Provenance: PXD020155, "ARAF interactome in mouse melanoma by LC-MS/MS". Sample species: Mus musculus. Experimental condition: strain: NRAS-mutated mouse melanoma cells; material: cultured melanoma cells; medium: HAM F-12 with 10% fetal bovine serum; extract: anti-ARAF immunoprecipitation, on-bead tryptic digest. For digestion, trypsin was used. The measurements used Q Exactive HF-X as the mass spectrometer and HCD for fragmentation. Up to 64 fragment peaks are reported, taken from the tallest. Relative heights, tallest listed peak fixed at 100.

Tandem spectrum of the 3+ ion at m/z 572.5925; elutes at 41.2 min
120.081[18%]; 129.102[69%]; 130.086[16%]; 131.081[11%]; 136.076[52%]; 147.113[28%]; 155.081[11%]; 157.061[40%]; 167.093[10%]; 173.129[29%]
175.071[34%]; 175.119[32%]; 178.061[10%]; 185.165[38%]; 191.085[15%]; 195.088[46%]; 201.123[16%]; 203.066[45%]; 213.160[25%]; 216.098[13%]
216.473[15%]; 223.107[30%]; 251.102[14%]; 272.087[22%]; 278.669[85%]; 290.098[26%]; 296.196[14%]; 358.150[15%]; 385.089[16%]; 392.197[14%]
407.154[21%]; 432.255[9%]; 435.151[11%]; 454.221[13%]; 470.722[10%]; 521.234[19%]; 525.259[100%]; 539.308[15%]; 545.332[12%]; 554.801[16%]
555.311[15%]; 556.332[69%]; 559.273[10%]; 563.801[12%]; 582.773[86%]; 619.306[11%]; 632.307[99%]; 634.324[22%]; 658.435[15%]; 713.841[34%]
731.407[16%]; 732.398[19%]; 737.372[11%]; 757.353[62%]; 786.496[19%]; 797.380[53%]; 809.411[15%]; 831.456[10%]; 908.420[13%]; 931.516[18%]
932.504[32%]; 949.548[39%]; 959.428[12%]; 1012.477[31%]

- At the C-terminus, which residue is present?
  Arginine (R).

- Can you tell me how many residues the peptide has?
  It contains 15 residues.

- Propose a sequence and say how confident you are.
  SDSYVDGSSFDPQRR
How sure: 99%

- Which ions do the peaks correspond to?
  {"175.119": "y1 +R", "556.332": "y4 +PQR", "278.669": "y4 2+", "525.259": "y9 2+", "582.773": "y10 2+ +D", "632.307": "y11 2+ +V", "713.841": "y12 2+ +Y", "757.353": "y13 2+ +S", "203.066": "b2 +SD", "290.098": "b3 +S", "539.308": "y4-NH3", "272.087": "b3-H2O", "435.151": "b4-H2O", "175.071": "a2", "223.107": "internal SY-CO", "251.102": "internal SY", "120.081": "imm F", "136.076": "imm Y"}

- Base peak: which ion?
  m/z 525.259 is y9 2+: the last 9 residues (GSSFDPQRR), charge 2+.